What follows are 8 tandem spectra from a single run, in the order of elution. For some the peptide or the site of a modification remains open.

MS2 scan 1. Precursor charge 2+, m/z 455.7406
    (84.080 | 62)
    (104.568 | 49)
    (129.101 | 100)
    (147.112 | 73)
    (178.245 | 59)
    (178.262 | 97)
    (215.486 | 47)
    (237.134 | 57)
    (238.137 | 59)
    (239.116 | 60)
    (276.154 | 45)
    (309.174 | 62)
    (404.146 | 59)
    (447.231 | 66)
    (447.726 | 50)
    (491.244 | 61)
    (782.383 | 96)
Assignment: KGPHGASEK
Probability correct: 85%
Runners-up: none of these (prob. 15%)
Theoretical neutral mass: 909.4668 Da | Bond coverage: 4 of 8
Annotated peaks: 84.080 is immonium K-NH3; 129.101 is y1-H2O; 147.112 is y1; 276.154 is y2; 447.231 is parent-NH3++; 491.244 is y5; 782.383 is y8

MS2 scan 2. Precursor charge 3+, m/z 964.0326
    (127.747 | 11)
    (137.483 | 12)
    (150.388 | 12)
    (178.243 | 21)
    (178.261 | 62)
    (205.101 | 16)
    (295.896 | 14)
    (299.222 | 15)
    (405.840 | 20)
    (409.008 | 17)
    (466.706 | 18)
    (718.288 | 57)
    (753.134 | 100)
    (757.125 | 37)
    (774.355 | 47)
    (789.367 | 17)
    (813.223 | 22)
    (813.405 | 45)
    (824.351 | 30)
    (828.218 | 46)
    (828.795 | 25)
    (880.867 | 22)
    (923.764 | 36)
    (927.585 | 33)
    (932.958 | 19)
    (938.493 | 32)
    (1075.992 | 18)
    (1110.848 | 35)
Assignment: none found

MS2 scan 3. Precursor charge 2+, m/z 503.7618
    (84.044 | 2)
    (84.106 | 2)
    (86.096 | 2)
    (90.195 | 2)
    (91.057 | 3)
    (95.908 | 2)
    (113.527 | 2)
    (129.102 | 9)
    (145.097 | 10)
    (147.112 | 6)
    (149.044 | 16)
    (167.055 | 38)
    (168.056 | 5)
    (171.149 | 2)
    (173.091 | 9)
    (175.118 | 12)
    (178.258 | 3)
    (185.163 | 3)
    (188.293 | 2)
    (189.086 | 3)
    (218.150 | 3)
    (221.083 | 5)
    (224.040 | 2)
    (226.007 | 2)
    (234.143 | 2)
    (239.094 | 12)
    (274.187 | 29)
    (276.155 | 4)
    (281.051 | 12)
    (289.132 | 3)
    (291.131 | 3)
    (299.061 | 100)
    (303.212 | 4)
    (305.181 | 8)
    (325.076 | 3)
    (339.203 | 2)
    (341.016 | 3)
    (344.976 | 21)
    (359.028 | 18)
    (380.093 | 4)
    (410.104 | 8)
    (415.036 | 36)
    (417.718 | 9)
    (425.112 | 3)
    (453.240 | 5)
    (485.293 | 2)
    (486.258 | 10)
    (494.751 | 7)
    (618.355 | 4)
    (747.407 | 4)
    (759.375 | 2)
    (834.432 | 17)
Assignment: ATESRDLSK
Probability correct: 35%
Runners-up: none of these (prob. 65%)
Annotated peaks: 84.044 is immonium E-H2O; 86.096 is immonium L/I; 129.102 is y1-H2O; 145.097 is a2; 147.112 is y1; 173.091 is b2; 234.143 is y2; 417.718 is y7++; 494.751 is parent-H2O++; 618.355 is y5; 834.432 is y7

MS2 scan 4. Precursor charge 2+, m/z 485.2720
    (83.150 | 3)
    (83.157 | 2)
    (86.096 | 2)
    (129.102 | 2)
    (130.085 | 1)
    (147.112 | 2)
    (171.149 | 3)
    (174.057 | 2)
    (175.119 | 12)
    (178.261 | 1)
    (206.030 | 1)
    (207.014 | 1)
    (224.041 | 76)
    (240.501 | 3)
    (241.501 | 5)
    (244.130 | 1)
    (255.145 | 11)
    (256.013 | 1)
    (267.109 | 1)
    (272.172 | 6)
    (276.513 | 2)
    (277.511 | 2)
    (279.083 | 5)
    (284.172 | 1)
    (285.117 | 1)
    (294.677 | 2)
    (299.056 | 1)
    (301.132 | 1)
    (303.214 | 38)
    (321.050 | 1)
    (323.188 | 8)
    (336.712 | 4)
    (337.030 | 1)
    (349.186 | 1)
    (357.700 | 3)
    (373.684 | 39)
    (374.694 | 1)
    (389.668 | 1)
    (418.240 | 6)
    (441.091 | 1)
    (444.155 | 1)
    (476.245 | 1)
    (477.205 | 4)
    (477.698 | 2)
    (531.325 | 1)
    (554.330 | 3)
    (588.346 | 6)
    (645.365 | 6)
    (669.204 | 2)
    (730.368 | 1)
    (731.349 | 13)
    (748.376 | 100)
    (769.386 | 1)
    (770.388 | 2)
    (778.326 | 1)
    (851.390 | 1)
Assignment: no reliable match

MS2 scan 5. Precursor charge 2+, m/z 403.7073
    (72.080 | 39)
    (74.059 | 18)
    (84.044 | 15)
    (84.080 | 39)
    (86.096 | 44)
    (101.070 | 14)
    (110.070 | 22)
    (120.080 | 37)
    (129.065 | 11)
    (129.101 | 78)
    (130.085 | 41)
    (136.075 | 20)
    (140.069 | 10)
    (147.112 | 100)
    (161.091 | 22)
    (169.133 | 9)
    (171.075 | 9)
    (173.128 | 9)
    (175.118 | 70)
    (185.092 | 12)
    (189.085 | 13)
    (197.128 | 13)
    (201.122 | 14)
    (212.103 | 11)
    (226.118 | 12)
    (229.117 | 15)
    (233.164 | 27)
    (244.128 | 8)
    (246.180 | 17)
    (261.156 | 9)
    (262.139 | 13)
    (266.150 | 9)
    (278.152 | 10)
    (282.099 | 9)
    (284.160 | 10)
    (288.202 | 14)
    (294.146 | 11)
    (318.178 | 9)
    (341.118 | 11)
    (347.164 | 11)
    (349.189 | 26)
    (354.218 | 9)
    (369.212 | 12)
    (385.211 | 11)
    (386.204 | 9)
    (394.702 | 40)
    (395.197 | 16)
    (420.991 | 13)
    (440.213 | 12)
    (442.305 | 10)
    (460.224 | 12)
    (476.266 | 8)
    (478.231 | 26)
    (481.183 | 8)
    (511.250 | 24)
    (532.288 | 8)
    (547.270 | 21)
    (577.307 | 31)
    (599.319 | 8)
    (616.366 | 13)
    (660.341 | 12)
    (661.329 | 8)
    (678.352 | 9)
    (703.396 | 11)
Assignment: QTVEAMK
Probability correct: 98%
Runners-up: -
Theoretical neutral mass: 805.4004 Da | Bond coverage: 6 of 6
Annotated peaks: 72.080 is immonium V; 74.059 is immonium T; 84.044 is immonium E-H2O; 84.080 is immonium K-NH3; 101.070 is a1; 129.101 is y1-H2O; 130.085 is y1-NH3; 147.112 is y1; 212.103 is b2-H2O; 278.152 is y2; 349.189 is y3; 394.702 is parent-H2O++; 395.197 is parent-NH3++; 440.213 is b4-H2O; 460.224 is y4-H2O; 478.231 is y4; 511.250 is b5-H2O; 577.307 is y5; 660.341 is y6-H2O; 661.329 is y6-NH3; 678.352 is y6

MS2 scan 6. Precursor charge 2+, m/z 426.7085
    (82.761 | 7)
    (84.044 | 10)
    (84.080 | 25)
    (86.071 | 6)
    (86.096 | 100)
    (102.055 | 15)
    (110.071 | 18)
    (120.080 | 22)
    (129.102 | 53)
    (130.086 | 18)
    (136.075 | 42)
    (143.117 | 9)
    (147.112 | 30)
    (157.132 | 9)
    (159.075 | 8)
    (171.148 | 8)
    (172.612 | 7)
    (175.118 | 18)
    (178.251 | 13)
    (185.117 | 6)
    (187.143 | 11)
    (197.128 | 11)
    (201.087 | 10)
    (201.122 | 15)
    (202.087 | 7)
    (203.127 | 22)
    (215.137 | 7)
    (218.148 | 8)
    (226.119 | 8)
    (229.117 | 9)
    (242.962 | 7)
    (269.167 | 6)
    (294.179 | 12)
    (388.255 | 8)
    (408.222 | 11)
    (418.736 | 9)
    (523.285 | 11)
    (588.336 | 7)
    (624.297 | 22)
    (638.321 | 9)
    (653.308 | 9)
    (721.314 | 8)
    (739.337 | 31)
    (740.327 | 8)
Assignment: IDTDNFK
Probability correct: 85%
Runners-up: none of these (prob. 15%)
Theoretical neutral mass: 851.4025 Da | Bond coverage: 4 of 6
Annotated peaks: 84.080 is immonium K-NH3; 86.096 is immonium L/I; 120.080 is immonium F; 129.102 is y1-H2O; 130.086 is y1-NH3; 147.112 is y1; 201.122 is a2; 229.117 is b2; 294.179 is y2; 408.222 is y3; 624.297 is y5; 721.314 is y6-H2O

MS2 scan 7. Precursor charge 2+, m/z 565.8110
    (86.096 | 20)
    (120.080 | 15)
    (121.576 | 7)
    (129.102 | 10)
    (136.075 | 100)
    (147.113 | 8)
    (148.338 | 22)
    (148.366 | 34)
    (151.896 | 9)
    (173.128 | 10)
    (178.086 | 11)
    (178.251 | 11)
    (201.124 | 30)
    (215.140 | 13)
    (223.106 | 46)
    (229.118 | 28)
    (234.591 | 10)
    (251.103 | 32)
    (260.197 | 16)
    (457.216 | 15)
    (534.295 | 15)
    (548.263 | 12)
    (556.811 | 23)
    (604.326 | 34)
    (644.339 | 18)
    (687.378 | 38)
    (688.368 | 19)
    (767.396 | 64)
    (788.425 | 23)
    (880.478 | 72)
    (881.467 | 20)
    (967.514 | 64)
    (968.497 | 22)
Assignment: unknown

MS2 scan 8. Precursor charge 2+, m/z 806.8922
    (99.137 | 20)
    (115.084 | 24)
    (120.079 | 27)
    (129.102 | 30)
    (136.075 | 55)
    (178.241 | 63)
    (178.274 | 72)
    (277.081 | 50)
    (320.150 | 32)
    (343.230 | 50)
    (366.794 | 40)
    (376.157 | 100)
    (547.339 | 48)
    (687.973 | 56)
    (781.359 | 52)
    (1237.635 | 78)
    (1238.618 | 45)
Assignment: M[Oxidation]EVIELTGYVAEDK
Probability correct: 50%
Runners-up: none of these (prob. 50%)
Annotated peaks: 129.102 is y1-H2O; 136.075 is immonium Y; 277.081 is b2; 376.157 is b3; 781.359 is y7; 1237.635 is y11

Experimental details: Proteolysis: trypsin. Method used for fragmentation: HCD.